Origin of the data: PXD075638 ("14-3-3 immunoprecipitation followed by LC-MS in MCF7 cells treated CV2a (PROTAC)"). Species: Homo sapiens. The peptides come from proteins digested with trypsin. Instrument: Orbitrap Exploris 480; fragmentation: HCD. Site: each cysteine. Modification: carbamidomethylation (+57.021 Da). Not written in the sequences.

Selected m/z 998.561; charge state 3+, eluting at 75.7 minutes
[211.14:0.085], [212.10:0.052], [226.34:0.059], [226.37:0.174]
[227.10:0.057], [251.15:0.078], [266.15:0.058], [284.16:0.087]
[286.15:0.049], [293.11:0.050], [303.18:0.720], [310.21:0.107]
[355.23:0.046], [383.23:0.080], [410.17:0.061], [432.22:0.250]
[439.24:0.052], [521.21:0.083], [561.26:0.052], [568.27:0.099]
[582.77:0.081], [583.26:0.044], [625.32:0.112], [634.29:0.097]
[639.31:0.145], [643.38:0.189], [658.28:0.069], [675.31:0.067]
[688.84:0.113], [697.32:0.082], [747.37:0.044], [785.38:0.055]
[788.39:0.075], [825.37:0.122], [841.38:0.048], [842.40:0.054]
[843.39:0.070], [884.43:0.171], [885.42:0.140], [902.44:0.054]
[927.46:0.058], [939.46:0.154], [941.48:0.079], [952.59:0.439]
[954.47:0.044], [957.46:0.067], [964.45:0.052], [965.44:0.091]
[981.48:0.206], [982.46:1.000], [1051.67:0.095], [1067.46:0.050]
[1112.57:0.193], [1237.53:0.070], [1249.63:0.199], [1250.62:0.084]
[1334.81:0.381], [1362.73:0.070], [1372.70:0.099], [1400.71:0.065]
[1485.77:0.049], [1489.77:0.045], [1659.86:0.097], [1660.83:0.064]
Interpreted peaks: {"y7": 643.38, "y10": 952.59, "y11": 1051.67, "y14": 1334.81, "b7": 785.38, "b15": 1659.86, "b6-NH3": 639.31}
Putative peptide: GIPMEKEPEPEPIVLPSVVPLVPAGTVAK (prob. 60%)
Neutral mass: 2992.661 Da